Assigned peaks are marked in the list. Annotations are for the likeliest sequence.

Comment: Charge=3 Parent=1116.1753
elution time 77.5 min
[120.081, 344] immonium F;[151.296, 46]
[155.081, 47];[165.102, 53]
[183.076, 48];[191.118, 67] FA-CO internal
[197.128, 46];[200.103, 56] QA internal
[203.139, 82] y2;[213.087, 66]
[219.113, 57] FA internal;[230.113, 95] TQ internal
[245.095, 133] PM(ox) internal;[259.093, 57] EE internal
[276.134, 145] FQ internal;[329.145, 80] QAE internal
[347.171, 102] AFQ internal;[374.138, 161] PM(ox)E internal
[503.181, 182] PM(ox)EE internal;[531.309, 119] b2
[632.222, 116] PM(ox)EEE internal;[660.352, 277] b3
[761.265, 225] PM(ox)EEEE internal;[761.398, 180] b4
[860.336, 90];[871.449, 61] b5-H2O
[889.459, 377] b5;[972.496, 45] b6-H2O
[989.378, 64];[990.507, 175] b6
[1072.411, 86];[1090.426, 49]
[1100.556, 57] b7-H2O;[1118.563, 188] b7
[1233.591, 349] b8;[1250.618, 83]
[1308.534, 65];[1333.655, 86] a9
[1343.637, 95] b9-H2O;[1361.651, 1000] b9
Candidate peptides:
1. (tmtpro)-PEETQTQDQPM(ox)EEEEVETFAFQAEIA (0.90)
Backbone bonds with an ion: 9 of 25 | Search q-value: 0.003 | Neutral mass: 3345.504 Da | Stretches of unproven order: P1-E2, P10-E24, I25-A26

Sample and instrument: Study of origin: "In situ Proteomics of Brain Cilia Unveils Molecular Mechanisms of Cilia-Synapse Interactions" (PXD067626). Species of origin: Mus musculus. The sample: extract: streptavidin-enriched biotinylated proteins; fraction: fraction 1. For digestion, trypsin was used. Frag. method: HCD.